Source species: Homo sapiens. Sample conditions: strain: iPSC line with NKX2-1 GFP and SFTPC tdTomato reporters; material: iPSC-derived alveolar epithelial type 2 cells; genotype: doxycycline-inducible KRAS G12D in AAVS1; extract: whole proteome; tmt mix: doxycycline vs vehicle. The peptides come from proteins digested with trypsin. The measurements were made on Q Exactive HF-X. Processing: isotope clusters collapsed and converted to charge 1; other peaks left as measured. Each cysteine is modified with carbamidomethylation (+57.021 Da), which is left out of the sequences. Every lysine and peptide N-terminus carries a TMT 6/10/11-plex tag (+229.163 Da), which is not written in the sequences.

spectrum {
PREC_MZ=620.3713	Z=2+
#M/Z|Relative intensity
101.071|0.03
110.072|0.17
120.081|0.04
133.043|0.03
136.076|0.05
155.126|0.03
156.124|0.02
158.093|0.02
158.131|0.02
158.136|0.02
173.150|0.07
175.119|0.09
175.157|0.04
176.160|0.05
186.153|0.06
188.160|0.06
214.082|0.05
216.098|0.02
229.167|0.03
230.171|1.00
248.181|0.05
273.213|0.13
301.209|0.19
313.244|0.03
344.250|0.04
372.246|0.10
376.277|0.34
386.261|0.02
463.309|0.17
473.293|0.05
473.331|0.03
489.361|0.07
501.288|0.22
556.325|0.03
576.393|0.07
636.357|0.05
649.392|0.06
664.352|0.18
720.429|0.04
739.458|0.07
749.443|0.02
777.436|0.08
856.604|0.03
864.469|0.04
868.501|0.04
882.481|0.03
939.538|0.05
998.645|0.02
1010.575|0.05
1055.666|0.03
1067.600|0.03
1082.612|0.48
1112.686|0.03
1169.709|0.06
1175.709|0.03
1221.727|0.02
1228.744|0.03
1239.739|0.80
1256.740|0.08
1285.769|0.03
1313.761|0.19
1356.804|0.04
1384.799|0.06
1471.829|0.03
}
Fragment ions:
y1	376.28
y2	463.31
y3	576.39
y4	739.46
y5	868.50
y6	939.54
b1	301.21
b2	372.25
b3	501.29
b4	664.35
b5	777.44
b6	864.47
a1	273.21
a2	344.25
a3	473.29
a4	636.36
a5	749.44
precursor	1239.74
immonium Y	136.08
whole tag	230.17
Sequence: AAEYISK 0.99
Modifications: only the fixed ones
Elemental formula: C51[13C]8H96N10[15N]2O16
Precursor error: +0.3 ppm
Backbone bonds with an ion: 6 of 6
Species: Homo sapiens
Neutral mass: 1238.728 Da
Residues whose order the peaks leave open: none